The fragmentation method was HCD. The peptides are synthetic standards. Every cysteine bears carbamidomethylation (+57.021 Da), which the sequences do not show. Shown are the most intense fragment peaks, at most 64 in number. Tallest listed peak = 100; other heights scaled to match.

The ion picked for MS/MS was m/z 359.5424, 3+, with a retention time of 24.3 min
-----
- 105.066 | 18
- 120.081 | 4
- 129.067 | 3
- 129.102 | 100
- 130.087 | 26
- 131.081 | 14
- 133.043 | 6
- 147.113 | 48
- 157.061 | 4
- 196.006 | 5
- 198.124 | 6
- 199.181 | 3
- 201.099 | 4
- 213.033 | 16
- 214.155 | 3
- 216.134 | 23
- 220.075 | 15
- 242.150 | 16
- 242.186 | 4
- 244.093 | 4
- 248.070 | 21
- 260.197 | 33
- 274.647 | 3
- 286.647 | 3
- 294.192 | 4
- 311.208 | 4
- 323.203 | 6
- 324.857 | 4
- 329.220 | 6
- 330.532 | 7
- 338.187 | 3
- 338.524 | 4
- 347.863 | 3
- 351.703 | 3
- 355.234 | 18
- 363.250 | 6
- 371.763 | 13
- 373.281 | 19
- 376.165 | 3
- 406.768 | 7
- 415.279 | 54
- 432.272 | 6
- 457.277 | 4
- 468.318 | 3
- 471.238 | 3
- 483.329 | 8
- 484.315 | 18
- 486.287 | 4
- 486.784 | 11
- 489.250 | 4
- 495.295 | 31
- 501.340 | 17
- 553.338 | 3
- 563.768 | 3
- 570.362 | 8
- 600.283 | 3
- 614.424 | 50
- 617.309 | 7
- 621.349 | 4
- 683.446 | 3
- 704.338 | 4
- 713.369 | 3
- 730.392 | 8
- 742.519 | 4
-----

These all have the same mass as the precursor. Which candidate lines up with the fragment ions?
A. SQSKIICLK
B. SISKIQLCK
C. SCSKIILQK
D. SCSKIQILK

Result: D, SCSKIQILK.

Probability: 99%
Peak labels:
129.102: y1-18
130.087: y1-17
133.043: C(cam) immonium
147.113: y1
198.124: internal-SK-18
214.155: internal-IQ-28
216.134: internal-SK
220.075: a2
242.150: internal-IQ
242.186: y2-18
248.070: b2
260.197: y2
311.208: internal-SKI-18
329.220: internal-SKI
330.532: y8^3+
355.234: internal-IQI
363.250: y6-17^2+
371.763: y6^2+
373.281: y3
376.165: internal-CSK
406.768: y7-17^2+
415.279: y7^2+
457.277: internal-SKIQ
468.318: internal-IQIL
483.329: y4-18
484.315: y4-17
486.287: y8-18^2+
486.784: y8-17^2+
489.250: internal-CSKI
495.295: y8^2+
501.340: y4
614.424: y5
704.338: b6
742.519: y6